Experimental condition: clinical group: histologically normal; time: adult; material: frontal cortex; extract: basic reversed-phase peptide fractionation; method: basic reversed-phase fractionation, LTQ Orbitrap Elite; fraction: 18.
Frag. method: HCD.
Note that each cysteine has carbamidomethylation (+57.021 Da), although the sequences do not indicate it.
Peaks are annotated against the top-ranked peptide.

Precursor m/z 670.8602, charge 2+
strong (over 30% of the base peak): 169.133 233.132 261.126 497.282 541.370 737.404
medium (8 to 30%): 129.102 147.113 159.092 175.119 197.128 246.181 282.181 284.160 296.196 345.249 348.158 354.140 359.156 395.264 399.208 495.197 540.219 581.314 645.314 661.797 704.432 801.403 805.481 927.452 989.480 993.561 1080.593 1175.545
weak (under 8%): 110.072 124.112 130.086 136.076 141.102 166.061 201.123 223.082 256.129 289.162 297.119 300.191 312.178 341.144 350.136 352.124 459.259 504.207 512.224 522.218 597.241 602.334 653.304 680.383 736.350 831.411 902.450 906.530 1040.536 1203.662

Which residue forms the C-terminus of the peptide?
Lysine, i.e. K.

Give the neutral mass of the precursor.
1339.706 Da, found by subtracting 1.00728 from the m/z and multiplying the difference by 2.

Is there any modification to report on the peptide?
Yes. Present: oxidation on M1.

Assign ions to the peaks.
y1 +K = 147.113, y2 +V = 246.181, y3 +V = 345.249, y5 +PV = 541.370, y6 +Y = 704.432, y7 +T = 805.481, y8 +T = 906.530, y9 +S = 993.561, y9^2 = 497.282, y10 +S = 1080.593, b2 +M(+15.99)L = 261.126, b3 +S = 348.158, y1-18 = 129.102, y1-17 = 130.086, b2-64 = 197.128, b3-64 = 284.160, b7-64 = 736.350, a2 = 233.132, int LS = 201.123, int PVV = 296.196, int PVVV = 395.264, int YPVV = 459.259, immonium Y = 136.076

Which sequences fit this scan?
M(+15.99)LSSTTYPVVVK (prob. 99%)

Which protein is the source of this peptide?
Synapsin-1 (SYN1, P17600), residues 258 to 269.

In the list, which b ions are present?
b2 and b3.

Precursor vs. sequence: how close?
The mass error is +0.1 ppm, as the calculated m/z is 670.8601.

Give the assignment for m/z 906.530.
m/z 906.530 represents y8, namely the last 8 residues (TTYPVVVK), charge 1+.